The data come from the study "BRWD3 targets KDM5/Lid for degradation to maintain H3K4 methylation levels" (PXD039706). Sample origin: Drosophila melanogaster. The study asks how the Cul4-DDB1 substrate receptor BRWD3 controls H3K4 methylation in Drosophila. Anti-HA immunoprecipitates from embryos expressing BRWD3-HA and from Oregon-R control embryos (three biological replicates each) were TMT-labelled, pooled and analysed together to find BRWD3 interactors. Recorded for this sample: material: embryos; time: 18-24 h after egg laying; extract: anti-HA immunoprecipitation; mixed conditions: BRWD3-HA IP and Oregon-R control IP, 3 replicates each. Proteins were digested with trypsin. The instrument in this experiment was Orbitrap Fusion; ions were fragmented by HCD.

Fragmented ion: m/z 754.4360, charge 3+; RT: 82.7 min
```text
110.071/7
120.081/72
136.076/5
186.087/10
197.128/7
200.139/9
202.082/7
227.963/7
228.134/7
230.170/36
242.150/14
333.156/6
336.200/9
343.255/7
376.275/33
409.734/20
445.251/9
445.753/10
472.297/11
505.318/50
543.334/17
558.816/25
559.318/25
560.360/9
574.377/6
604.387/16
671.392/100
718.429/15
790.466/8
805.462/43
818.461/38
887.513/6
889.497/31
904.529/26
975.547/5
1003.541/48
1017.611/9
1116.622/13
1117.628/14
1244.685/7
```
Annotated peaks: Imm-F 120.08; int AN 186.09; int NL-CO 200.14; int SN 202.08; int NL 228.13; intact tag 230.17; int LQ 242.15; int FAN 333.16; b1 343.26; y1 376.28; b2 472.30; y2 505.32; b3 543.33; y3 604.39; b4 671.39; y4 718.43; a5 790.47; y5 805.46; b5 818.46; b6 889.50; y6 904.53; a7 975.55; b7 1003.54; y7 1017.61; b8 1116.62; b8 13C 1117.63; b9 1244.69
ID: [+229.1629]-LEAQFANLQIVSNVEK[+229.1629]
Confidence: 99%
PTMs: a TMT 6/10/11-plex tag on the N-terminus and a TMT 6/10/11-plex tag on K16; Calculated monoisotopic mass: 2260.2833 Da; Precursor mass error: +1.3 ppm; Neutral mass: 2260.286 Da; Residues whose order the peaks leave open: none